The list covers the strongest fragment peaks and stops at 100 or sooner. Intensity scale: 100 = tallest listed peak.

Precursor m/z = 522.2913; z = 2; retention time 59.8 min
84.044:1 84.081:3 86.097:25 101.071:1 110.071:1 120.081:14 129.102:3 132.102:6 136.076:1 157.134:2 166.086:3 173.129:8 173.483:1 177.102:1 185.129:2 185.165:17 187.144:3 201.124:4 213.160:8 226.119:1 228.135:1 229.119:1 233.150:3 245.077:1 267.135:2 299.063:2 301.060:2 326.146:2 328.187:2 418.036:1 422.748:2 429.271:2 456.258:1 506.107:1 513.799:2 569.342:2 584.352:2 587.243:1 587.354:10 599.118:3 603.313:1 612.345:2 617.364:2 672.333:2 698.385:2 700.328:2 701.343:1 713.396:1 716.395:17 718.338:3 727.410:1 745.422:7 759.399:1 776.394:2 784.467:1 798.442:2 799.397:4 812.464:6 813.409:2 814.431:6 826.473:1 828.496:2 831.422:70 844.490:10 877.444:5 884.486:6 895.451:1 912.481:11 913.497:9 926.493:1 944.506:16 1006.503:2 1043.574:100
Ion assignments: Imm-E-H2O at 84.04, Imm-L/I at 86.10, y1 at 132.10, a2 at 185.17, b2 at 213.16, internal ID at 229.12, internal DE at 245.08, b3 at 328.19, internal ADRI at 456.26, y5-H2O at 569.34, y5 at 587.35, y6-H2O at 698.39, y6 at 716.40, b7 at 799.40, y7-H2O at 813.41, y7 at 831.42, a8 at 884.49, b8-NH3 at 895.45, b8 at 912.48, y8-H2O at 926.49, y8 at 944.51, prec at 1043.57
Call: VIDEADRIL
Reliability: 0.55
Runners-up: VLDEADRLL, 0.35; VLDEADRIL, 0.10
Observed mass: 1042.568 Da
Further peaks fit a co-eluting peptide: SLVQRVETI, charge 2, m/z 522.81; its peaks: b2 at 201.12, y2 at 233.15, b5 at 584.35, y5 at 617.36, y6 at 745.42, b7 at 812.46, y7 at 844.49

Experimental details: The specimen is from Homo sapiens. Recorded for this sample: run type: fraction series; strain: SK-N-MC expressing HLA-A*02:01; material: cells; health: Ewing sarcoma; treatment: untreated; extract: HLA class I peptides (bb7.2 immunoprecipitation); fraction: 1. No protease digestion was performed before the peptides were measured. Note that the instrument was Orbitrap Fusion.